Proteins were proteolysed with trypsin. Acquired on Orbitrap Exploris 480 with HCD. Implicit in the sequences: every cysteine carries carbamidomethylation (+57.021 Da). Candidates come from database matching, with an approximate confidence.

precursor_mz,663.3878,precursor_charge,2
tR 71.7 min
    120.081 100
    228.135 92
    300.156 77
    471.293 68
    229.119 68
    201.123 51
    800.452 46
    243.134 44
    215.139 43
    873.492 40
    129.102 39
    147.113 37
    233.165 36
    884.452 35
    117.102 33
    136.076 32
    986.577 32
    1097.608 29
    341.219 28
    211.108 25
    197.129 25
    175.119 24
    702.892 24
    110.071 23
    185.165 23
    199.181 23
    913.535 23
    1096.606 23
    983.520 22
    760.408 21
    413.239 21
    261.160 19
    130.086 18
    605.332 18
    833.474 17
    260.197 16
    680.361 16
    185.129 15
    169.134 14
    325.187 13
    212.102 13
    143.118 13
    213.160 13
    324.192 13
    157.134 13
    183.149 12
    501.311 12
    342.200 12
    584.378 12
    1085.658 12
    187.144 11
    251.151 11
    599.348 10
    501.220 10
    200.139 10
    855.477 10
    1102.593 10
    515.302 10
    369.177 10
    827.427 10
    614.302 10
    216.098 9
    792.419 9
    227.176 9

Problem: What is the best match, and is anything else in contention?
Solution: DLALISELPNIK
Assignment confidence: 0.99

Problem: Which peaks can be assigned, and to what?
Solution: 300.16 b3, 471.29 y4, 229.12 b2, 201.12 a2, 800.45 y7, 129.10 y1-H2O, 147.11 y1, 211.11 b2-H2O, 913.54 y8, 413.24 b4, 130.09 y1-NH3, 260.20 y2, 325.19 int(LPN), 584.38 y5, 855.48 b8
Likely co-fragmented peptide: VQLVGFGTFEVK [z=2] - 228.14 b2, 341.22 b3, 680.36 y6, 827.43 y7, 884.45 y8, 983.52 y9, 1096.61 y10